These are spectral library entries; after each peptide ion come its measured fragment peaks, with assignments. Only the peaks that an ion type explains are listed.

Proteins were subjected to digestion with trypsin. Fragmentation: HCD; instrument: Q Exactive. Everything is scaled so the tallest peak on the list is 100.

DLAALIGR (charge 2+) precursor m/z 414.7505
  175.119	16 (y1)
  201.123	100 (a2)
  229.118	33 (b2)
  300.155	9 (b3)
  345.223	16 (y3)
  458.305	20 (y4)
  529.342	35 (y5)
  600.383	52 (y6)
Confidence: 99%

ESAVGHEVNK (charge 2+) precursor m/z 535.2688
  110.072	21 (immonium H)
  129.102	100 (y1-H2O)
  130.086	33 (y1-NH3)
  147.113	64 (y1)
  189.087	20 (a2)
  199.071	39 (b2-H2O)
  217.082	14 (b2)
  244.127	12 (y2-NH3)
  261.155	29 (y2)
  270.108	36 (b3-H2O)
  288.118	24 (b3)
  313.667	11 (y5++)
  324.129	41 (internal GHE)
  342.176	15 (y6++)
  360.223	17 (y3)
  391.711	16 (y7++)
  423.198	32 (internal VGHE)
  427.230	15 (y8++)
  470.749	15 (y9++)
  489.266	20 (y4)
  526.260	21 (precursor-H2O++)
  563.257	13 (b6-H2O)
  626.323	18 (y5)
  666.316	11 (y6-NH3)
  683.346	81 (y6)
  692.298	25 (b7-H2O)
  710.304	10 (b7)
  782.414	23 (y7)
  791.359	9 (b8-H2O)
  853.453	17 (y8)
Confidence: 99%